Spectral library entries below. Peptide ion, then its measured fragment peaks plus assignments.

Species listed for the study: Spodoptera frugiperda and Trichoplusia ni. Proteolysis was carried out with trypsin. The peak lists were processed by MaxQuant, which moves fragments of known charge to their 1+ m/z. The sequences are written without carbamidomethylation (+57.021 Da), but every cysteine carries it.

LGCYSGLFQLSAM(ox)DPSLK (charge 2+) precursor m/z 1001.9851
120.081 : 17 = immonium F;
129.102 : 6 = y1-H2O;
133.043 : 38 = immonium C(cam);
136.076 : 17 = immonium Y;
147.113 : 8 = y1;
171.113 : 6 = b2;
175.119 : 7;
188.140 : 6;
218.059 : 9 = int(GC);
240.134 : 13;
260.197 : 7 = y2;
276.134 : 8 = int(FQ);
290.114 : 6;
296.106 : 11;
303.149 : 9 = a3;
331.144 : 38 = b3;
375.204 : 6;
399.207 : 6;
426.272 : 8 = y4-H2O;
444.282 : 100 = y4;
559.305 : 10 = y5;
642.343 : 6 = y6-CH4SO;
706.339 : 10 = y6;
713.385 : 6 = y7-CH4SO;
734.356 : 9;
777.383 : 9 = y7;
800.415 : 20 = y8-CH4SO;
864.410 : 33 = y8;
913.500 : 13 = y9-CH4SO;
962.452 : 48;
977.496 : 17 = y9;
1024.531 : 8;
1041.559 : 7 = y10-CH4SO;
1088.528 : 7 = y10-NH3;
1105.550 : 7 = y10;
1188.627 : 19 = y11-CH4SO;
1252.624 : 17 = y11;
1358.734 : 9 = y13-CH4SO;
1422.735 : 7 = y13;
1445.770 : 8 = y14-CH4SO
Posterior probability: 99%

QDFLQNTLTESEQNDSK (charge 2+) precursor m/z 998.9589
120.081 : 66 = immonium F;
129.102 : 66 = y1-H2O;
130.086 : 14 = y1-NH3;
136.076 : 38;
147.113 : 24 = y1;
198.087 : 12;
216.098 : 16 = a2;
226.082 : 27 = b2-H2O;
227.066 : 14 = b2-NH3;
233.164 : 14;
234.145 : 35 = y2;
242.150 : 19 = int(LQ);
243.109 : 11 = int(QN);
244.092 : 70 = b2;
260.197 : 12;
263.104 : 13 = int(DF);
299.139 : 24;
327.129 : 21;
349.171 : 15 = y3;
373.148 : 20 = b3-H2O;
374.133 : 27 = b3-NH3;
391.160 : 100 = b3;
440.216 : 10;
459.226 : 15;
463.214 : 30 = y4;
487.222 : 17 = b4-NH3;
504.246 : 15 = b4;
574.252 : 14 = y5-NH3;
591.271 : 24 = y5;
720.314 : 19 = y6;
807.346 : 46 = y7;
812.354 : 11;
936.387 : 23 = y8;
1037.435 : 53 = y9;
1150.522 : 29 = y10;
1251.568 : 19 = y11;
1348.588 : 14 = y12-NH3;
1365.610 : 24 = y12;
1458.625 : 14;
1476.646 : 17 = y13-NH3
Posterior probability: 99%

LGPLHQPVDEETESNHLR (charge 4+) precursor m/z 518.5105
110.072 : 89 = immonium H;
120.081 : 60;
129.102 : 17;
136.076 : 39;
143.118 : 25 = a2;
169.134 : 45;
171.113 : 34 = b2;
175.119 : 46 = y1;
182.081 : 16;
217.082 : 32 = int(ES);
245.077 : 35 = int(DE);
251.150 : 15 = int(LH);
260.106 : 28;
266.125 : 33 = int(HQ);
275.125 : 16;
288.203 : 33 = y2;
312.156 : 15 = int(PVD);
348.203 : 19 = int(PLH);
425.262 : 24 = y3;
476.264 : 31 = int(PLHQ);
533.283 : 43;
539.305 : 18 = y4;
626.337 : 94 = y5;
644.388 : 28;
646.368 : 20 = b6;
689.314 : 16;
701.409 : 17;
707.326 : 23;
737.368 : 17 = y6-H2O;
755.379 : 68 = y6;
787.412 : 16;
826.401 : 20;
856.427 : 100 = y7;
967.459 : 36 = y8-H2O;
985.469 : 37 = y8;
1096.493 : 25 = y9-H2O;
1114.513 : 20 = y9;
1229.538 : 48 = y10;
1425.653 : 24 = y12;
1535.705 : 24 = y13-H2O
Posterior probability: 99%

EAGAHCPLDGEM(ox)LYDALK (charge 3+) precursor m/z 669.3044
110.072 : 24 = immonium H;
129.102 : 27 = y1-H2O;
130.086 : 28 = y1-NH3;
136.076 : 19 = immonium Y;
147.113 : 44 = y1;
155.081 : 16;
173.092 : 25 = a2;
173.128 : 11;
183.077 : 15 = b2-H2O;
187.071 : 15 = int(GE);
233.132 : 11;
260.197 : 20 = y2;
266.125 : 9 = int(GAH);
279.098 : 11 = int(YD);
298.097 : 14 = int(HC);
331.234 : 29 = y3;
334.107 : 10 = int(GEM(ox));
350.135 : 26 = int(YDA);
392.182 : 11 = int(LYD);
420.199 : 13;
426.155 : 9 = int(GAHC);
446.261 : 28 = y4;
448.194 : 32 = b5-H2O;
463.219 : 11 = int(LYDA);
465.220 : 12;
466.203 : 11 = b5;
517.213 : 16;
580.229 : 37;
608.224 : 100 = b6-H2O;
609.325 : 52 = y5;
626.234 : 26 = b6;
705.275 : 16 = b7-H2O;
722.409 : 39 = y6;
790.365 : 14;
805.447 : 36 = y7-CH4SO;
818.362 : 21 = b8-H2O;
869.443 : 25 = y7;
933.389 : 10 = b9-H2O;
1106.537 : 13 = y10-CH4SO;
1119.451 : 11 = b11-H2O
Posterior probability: 99%